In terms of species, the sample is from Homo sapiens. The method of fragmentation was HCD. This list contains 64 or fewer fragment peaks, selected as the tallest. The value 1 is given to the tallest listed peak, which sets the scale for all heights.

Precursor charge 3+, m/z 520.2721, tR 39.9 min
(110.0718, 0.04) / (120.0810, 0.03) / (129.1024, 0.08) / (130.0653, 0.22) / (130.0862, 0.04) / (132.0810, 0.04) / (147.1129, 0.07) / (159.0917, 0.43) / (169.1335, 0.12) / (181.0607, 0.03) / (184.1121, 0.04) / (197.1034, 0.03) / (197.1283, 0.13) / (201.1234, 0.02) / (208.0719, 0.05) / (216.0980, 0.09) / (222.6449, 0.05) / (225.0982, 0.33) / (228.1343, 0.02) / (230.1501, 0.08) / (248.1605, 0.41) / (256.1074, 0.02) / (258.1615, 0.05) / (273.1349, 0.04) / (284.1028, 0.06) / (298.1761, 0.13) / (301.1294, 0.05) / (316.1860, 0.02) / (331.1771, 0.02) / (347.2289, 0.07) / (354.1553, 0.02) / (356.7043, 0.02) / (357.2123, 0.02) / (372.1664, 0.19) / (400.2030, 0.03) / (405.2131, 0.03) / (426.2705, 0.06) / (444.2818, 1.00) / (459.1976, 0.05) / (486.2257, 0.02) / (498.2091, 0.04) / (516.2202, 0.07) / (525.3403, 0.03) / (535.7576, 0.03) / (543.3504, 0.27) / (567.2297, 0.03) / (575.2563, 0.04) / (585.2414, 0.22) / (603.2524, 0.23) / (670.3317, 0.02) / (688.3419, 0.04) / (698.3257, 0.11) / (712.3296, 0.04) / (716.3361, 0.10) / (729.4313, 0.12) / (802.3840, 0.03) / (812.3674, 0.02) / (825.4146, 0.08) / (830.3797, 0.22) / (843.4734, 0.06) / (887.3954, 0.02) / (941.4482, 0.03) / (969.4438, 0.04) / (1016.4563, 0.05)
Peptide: SHFSGSLNWVPVTK 99%
Matched intensity: 83%
Cleavages seen: 12 of 13
Protein: Cathepsin E (CTSE, P14091)
Taxon: Homo sapiens
Neutral mass: 1557.794 Da
Residues whose order the peaks leave open: S1-H2
Interpreted peaks: y_1 +K = 147.1129, y_2 +T = 248.1605, y_3 +V = 347.2289, y_4 +P = 444.2818, y_4++ = 222.6449, y_5 +V = 543.3504, y_6 +W = 729.4313, y_7 +N = 843.4734, b_2 +SH = 225.0982, b_3 +F = 372.1664, b_4 +S = 459.1976, b_5 +G = 516.2202, b_6 +S = 603.2524, b_7 +L = 716.3361, b_8 +N = 830.3797, b_9 +W = 1016.4563, y_1-H2O = 129.1024, y_1-NH3 = 130.0862, y_2-H2O = 230.1501, y_4-H2O = 426.2705, y_5-H2O = 525.3403, y_6-NH3++ = 356.7043, b_3-H2O = 354.1553, b_5-H2O = 498.2091, b_6-H2O = 585.2414, b_7-H2O = 698.3257, b_8-H2O = 812.3674, a_2 = 197.1034, a_6 = 575.2563, a_7 = 688.3419, a_8 = 802.3840, int. VP-CO = 169.1335, int. VP = 197.1283, int. SL = 201.1234, int. LN = 228.1343, int. NW-CO = 273.1349, int. PVT = 298.1761, int. NW = 301.1294, imm H = 110.0718, imm F = 120.0810, imm W = 159.0917